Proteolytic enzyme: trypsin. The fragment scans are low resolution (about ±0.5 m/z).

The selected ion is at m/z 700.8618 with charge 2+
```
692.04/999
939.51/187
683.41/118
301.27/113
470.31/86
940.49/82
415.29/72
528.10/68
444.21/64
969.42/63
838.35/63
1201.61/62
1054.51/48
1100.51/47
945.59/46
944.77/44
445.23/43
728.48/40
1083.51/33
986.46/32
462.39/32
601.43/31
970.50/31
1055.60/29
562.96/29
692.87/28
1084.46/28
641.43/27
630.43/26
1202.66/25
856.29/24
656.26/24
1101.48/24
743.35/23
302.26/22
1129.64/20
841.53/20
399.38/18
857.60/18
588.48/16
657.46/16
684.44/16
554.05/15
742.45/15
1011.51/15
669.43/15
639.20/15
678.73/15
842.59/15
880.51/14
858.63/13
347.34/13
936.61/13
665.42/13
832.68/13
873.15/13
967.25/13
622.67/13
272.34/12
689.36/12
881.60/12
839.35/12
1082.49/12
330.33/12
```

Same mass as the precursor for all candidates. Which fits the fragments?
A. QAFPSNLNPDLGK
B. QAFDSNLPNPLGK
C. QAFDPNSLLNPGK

Best fit: C
The number of matched b and y ions is 8 for A, 10 for B and 16 for C.

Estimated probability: 99%
Ions assigned:
mz,ion
301.27,y3
415.29,y4
444.21,b4-H2O
470.31,y9++
601.43,y11++
641.43,y6
656.26,b6-NH3
692.04,p-H2O++
728.48,y7
743.35,b7-NH3
856.29,b8-NH3
939.51,y9
940.49,y9 M+1
969.42,b9-NH3
970.50,b9-NH3 M+1
986.46,b9
1054.51,y10
1055.60,y10 M+1
1083.51,b10-NH3
1084.46,b10-NH3 M+1
1100.51,b10
1101.48,b10 M+1
1201.61,y11
1202.66,y11 M+1